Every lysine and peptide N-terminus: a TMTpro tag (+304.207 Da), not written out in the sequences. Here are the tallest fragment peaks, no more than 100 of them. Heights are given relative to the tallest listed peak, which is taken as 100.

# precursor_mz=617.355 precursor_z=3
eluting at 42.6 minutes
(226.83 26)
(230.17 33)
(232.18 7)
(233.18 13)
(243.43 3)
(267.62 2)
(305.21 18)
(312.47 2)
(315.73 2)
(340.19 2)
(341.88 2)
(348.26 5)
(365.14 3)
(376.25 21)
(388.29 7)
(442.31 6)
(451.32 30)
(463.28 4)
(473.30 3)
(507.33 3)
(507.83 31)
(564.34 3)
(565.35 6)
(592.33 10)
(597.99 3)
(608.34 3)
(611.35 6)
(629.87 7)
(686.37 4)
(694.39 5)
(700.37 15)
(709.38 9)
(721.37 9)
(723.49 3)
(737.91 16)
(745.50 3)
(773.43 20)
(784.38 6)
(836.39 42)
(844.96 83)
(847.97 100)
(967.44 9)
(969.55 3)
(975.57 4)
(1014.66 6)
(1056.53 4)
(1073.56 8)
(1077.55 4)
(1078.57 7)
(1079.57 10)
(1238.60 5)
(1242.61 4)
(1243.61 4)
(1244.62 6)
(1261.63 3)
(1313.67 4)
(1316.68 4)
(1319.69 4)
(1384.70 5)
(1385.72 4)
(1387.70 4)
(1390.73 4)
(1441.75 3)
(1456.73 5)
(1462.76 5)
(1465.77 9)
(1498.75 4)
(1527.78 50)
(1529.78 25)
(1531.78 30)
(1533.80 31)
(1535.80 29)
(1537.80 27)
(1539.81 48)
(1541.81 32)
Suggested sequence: ASEEDMKK
Est. probability: 99%
Formula: C61[13C]21H139N13[15N]6O25S
Calculated mass: 1849.0437 Da
Matched intensity: 25%
Cleavages seen: 7 of 7
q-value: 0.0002
Taxon: Bdellovibrio bacteriovorus
Residues whose order the peaks leave open: none
Ions assigned: tag ion (305.21) | a1 (348.26) | b1 (376.25) | y2^2 (442.31) | y1 (451.32) | b2 (463.28) | y3^2 (507.83) | y4^2 (565.35) | b3 (592.33) | precursor-H2O^3 (611.35) | y5^2 (629.87) | y6^2 (694.39) | b7^2 (700.37) | b4 (721.37) | y7^2 (737.91) | b5 (836.39) | b6 (967.44) | y3 (1014.66)

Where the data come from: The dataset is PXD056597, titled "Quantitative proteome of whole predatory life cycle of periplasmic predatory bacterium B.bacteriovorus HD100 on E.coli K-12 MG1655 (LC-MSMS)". Organism: Bdellovibrio bacteriovorus HD100. Sample conditions: strain: HD100 and K-12 MG1655; material: cell pellet; genotype: wild type; medium: Ca/HEPES buffer. Proteolysis was carried out with trypsin. The mass spectrometer used for acquisition was Orbitrap Fusion Lumos.